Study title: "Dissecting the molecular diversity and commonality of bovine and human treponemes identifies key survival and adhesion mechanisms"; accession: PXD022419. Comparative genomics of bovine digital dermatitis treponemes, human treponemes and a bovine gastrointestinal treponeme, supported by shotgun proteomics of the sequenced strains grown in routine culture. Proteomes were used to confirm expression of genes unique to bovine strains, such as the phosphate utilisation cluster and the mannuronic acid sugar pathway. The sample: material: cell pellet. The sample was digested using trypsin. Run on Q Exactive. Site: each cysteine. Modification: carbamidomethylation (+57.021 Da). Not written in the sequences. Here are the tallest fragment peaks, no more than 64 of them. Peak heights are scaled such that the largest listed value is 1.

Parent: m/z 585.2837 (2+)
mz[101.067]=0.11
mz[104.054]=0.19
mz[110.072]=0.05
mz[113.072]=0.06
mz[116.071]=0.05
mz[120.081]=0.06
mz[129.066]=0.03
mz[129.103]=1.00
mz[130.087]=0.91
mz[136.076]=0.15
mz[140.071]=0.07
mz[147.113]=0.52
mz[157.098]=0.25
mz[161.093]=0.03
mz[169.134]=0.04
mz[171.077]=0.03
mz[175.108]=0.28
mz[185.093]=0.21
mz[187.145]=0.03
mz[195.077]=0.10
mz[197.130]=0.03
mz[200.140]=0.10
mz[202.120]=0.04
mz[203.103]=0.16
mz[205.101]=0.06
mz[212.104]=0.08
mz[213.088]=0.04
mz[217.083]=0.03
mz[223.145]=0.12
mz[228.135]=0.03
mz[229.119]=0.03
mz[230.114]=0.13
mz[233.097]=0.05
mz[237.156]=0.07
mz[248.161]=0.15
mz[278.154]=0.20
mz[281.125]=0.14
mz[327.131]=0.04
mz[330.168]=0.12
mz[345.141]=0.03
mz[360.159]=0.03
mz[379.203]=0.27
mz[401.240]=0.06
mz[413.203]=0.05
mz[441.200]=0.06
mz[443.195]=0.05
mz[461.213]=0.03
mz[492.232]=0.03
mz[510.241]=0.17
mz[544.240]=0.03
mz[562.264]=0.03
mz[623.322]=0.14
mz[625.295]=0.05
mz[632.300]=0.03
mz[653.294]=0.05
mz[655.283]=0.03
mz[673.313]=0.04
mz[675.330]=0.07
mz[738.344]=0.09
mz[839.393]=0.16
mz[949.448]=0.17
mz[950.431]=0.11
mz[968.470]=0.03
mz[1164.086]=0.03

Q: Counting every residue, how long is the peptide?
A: The peptide has 10 residues.

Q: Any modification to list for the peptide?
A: The answer is no.

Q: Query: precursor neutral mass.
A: From (m/z − 1.00728) × 2 we get 1168.553 Da.

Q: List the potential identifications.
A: TTQTDLMTMK
Certainty: 99%
Other candidates: none

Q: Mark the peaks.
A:
- 104.054: imm(M)
- 129.103: y1-H2O
- 130.087: y1-NH3
- 147.113: y1
- 175.108: a2
- 185.093: b2-H2O
- 202.120: int TQ-CO
- 203.103: b2
- 205.101: int MT-CO
- 212.104: int TQ-H2O
- 217.083: int TD
- 229.119: int DL
- 230.114: int TQ
- 233.097: int MT
- 278.154: y2
- 327.131: int QTD-H2O
- 330.168: int TDL
- 345.141: int QTD
- 360.159: int DLM
- 379.203: y3
- 492.232: y4-H2O
- 510.241: y4
- 623.322: y5
- 738.344: y6
- 839.393: y7
- 949.448: y8-H2O
- 950.431: y8-NH3